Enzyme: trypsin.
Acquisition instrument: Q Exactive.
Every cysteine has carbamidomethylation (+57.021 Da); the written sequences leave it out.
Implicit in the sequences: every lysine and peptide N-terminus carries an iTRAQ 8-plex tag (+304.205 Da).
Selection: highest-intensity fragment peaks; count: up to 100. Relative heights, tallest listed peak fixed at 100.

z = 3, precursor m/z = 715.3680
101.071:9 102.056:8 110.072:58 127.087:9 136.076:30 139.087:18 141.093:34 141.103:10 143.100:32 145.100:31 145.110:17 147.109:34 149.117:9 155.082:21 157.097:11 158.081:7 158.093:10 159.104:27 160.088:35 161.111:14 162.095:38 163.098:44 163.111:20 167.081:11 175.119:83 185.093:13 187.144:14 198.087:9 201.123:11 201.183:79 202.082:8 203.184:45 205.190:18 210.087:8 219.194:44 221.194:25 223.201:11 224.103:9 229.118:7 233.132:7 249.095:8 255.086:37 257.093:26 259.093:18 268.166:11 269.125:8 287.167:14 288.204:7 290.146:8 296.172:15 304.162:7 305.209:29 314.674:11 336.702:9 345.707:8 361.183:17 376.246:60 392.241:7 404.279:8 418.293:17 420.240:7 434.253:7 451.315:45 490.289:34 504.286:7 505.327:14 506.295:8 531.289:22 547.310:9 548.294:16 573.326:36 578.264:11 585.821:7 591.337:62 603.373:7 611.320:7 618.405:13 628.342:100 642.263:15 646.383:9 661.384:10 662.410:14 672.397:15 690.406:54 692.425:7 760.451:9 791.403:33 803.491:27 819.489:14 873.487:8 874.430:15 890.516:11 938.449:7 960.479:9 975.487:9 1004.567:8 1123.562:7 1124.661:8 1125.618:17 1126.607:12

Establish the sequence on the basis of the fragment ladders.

Neutral mass 2143.082 Da (precursor m/z 715.3680, 3+).

y ladder, read from the C-terminal end, beginning with water plus a proton (19.018):
y1 175.119: +156.101 = R
y2 290.146: +115.027 = D
y3 361.183: +71.037 = A
y5 531.289: +170.106 = a gap that may be A + V, or G + L/I (this step gives no order)
y6 628.342: +97.053 = P
y7 791.403: +163.061 = Y
y8 938.449: +147.046 = M(+15.99)
Step from the last y ion to MH+: 1205.64 = an unassigned stretch

The b series is read from the N-terminus and starts from a proton (1.007):
b1 376.246: +375.239 = A with the terminal +304.21
b2 490.289: +114.043 = N
b3 591.337: +101.048 = T
b4 690.406: +99.069 = V
b5 803.491: +113.085 = L/I
b6 890.516: +87.025 = S
b? 1004.567: +114.051 = maybe N, or G + G

Joining the ladders at b 1004.567 and y 938.449: 202.08 = a gap that may be A + M, or T + T (this step gives no order)

Partial sequence: ANTVLS<gap 114.051><gap 202.08>M(+15.99)YP<gap 170.106>ADR. Read L as L or I.

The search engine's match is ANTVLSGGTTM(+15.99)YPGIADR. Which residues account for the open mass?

114.051 Da is GG, whose residues add up to 114.043.
202.08 Da is TT, whose residues add up to 202.095.
170.106 Da is GI, whose residues add up to 170.106.
Whole peptide: calculated 2143.089 Da, measured 2143.082.

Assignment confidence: 0.99
Peak annotations:
* 136.08 = imm. Y
* 158.09 = y1-NH3
* 175.12 = y1
* 202.08 = SGG internal
* 268.17 = PGI internal
* 290.15 = y2
* 314.67 = y6(2+)
* 361.18 = y3
* 376.25 = b1
* 490.29 = b2
* 531.29 = y5
* 573.33 = b3-H2O
* 591.34 = b3
* 611.32 = y6-NH3
* 628.34 = y6
* 662.41 = a4
* 672.40 = b4-H2O
* 690.41 = b4
* 791.40 = y7
* 803.49 = b5
* 873.49 = b6-NH3
* 890.52 = b6
* 938.45 = y8
* 975.49 = y9-CH4SO
* 1004.57 = b8